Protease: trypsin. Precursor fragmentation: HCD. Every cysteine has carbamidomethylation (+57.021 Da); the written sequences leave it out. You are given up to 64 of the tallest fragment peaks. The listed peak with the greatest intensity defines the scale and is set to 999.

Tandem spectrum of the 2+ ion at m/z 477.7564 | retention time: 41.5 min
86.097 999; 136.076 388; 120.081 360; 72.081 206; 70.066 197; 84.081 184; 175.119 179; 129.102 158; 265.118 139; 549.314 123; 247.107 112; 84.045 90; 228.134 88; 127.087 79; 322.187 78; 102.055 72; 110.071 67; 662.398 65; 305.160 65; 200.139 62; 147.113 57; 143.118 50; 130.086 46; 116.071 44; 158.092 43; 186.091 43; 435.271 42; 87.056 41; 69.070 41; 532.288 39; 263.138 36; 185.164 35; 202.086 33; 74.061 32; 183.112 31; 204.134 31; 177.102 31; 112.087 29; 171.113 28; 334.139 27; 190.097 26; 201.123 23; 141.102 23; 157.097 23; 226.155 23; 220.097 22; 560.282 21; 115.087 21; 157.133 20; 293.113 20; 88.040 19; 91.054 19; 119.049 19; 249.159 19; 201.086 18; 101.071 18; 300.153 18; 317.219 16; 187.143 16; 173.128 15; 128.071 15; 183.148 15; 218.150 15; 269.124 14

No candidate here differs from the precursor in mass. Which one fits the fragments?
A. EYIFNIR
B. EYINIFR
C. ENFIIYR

Option: B; peptide: EYINIFR.

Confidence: 95%
Annotated peaks:
mz,ion
86.097,immonium L/I
136.076,immonium Y
120.081,immonium F
175.119,y1
265.118,a2
549.314,y4
84.045,immonium E-H2O
228.134,int(IN)
322.187,y2
102.055,a1
662.398,y5
305.160,y2-NH3
200.139,int(IN-CO)
158.092,y1-NH3
435.271,y3
87.056,immonium N
532.288,y4-NH3
112.087,immonium R-NH3
293.113,b2